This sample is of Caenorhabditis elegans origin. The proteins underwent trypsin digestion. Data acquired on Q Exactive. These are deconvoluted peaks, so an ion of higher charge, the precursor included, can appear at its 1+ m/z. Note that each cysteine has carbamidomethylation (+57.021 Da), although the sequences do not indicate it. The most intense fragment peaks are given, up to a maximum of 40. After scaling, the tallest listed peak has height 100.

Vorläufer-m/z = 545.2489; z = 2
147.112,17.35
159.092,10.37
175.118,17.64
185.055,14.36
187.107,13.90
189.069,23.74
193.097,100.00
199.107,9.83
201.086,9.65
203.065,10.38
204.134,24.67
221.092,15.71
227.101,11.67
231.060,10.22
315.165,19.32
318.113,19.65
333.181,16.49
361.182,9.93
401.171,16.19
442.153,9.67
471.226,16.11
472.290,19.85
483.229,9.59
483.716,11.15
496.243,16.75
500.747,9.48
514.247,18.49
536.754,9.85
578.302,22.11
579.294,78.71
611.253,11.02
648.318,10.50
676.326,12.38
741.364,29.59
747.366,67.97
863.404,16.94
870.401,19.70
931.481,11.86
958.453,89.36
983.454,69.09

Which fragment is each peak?
147.112: y1 +K
204.134: y2 +G
333.181: y3 +E
496.243: y4 +Y
958.453: y8
189.069: b2 +MG
318.113: b3 +E
187.107: y2-NH3
315.165: y3-H2O
471.226: y8-NH3^2

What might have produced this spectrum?
MGELYYEGK
Probability: 0.99
Other candidates: none close

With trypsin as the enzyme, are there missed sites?
Missed cleavages: none.